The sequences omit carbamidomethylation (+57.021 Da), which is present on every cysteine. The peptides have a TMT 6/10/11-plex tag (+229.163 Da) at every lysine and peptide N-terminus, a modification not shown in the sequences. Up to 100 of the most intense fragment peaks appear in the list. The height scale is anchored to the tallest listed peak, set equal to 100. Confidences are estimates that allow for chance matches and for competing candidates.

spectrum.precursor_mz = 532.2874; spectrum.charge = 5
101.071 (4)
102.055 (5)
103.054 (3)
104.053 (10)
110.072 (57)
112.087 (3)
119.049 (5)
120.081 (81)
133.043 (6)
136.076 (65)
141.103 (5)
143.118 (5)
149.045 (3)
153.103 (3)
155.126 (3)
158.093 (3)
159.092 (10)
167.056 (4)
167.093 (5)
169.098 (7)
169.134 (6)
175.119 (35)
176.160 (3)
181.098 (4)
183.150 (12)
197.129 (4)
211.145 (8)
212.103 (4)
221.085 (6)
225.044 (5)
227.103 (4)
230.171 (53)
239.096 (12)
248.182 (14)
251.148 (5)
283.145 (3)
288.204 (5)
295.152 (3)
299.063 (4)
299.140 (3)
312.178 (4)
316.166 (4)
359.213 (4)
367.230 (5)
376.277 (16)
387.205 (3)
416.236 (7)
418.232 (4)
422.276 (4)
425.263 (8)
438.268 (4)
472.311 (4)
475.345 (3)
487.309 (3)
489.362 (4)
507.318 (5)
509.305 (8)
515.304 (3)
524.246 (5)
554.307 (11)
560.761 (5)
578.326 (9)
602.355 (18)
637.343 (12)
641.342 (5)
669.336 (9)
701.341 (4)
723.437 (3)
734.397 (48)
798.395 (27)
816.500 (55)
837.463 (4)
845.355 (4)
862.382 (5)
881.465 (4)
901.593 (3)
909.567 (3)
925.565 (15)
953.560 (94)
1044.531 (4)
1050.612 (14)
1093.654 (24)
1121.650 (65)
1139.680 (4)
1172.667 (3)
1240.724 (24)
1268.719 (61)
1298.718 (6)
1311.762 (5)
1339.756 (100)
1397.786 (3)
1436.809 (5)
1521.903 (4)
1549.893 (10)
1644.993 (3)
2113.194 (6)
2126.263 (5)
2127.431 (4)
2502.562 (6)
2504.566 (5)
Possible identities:
#1 NKDHPAFAPLYFPM[Oxidation]ELHR | 0.99
Modifications: oxidation on M14; Elemental formula: C118[13C]8H187N29[15N]2O30S; Error: +0.6 ppm; Cleavages seen: 14 of 17; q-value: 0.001; Protein's organism: Homo sapiens; Measured neutral mass: 2656.401 Da
Fragment ions: 175.119 -> y1 | 312.178 -> y2 | 425.263 -> y3 | 554.307 -> y4 | 701.341 -> y5 | 798.395 -> y6 | 816.500 -> b3 | 953.560 -> b4 | 1050.612 -> b5 | 1121.650 -> b6 | 1268.719 -> b7 | 1339.756 -> b8 | 1436.809 -> b9 | 1549.893 -> b10 | 158.093 -> y1-17 | 295.152 -> y2-17 | 637.343 -> y5-64 | 734.397 -> y6-64 | 881.465 -> y7-64 | 1044.531 -> y8-64 | 925.565 -> a4 | 1093.654 -> a6 | 1240.724 -> a7 | 1311.762 -> a8 | 1521.903 -> a10 | 141.103 -> int. PA-28 | 169.098 -> int. PA | 183.150 -> int. PL-28 | 211.145 -> int. PL | 316.166 -> int. PAF | 387.205 -> int. PAFA | 102.055 -> imm. E | 104.053 -> imm. M | 110.072 -> imm. H | 112.087 -> imm. R-17 | 120.081 -> imm. F | 136.076 -> imm. Y | 230.171 -> cleaved tag

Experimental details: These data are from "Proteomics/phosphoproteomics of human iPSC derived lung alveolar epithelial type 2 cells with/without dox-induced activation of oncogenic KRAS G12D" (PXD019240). The sample under study is from Homo sapiens. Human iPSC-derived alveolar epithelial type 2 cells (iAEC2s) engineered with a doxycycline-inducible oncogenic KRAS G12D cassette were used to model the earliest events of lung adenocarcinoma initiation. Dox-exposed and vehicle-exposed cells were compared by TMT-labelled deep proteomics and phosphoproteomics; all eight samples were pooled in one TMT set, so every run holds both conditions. Sample details: strain: iPSC line with NKX2-1 GFP and SFTPC tdTomato reporters; material: iPSC-derived alveolar epithelial type 2 cells; genotype: doxycycline-inducible KRAS G12D in AAVS1; extract: whole proteome; tmt mix: doxycycline vs vehicle. The proteins had been digested by trypsin. Note that the instrument was Q Exactive HF-X. Where isotope peaks gave a fragment's charge, it was converted to its singly charged m/z.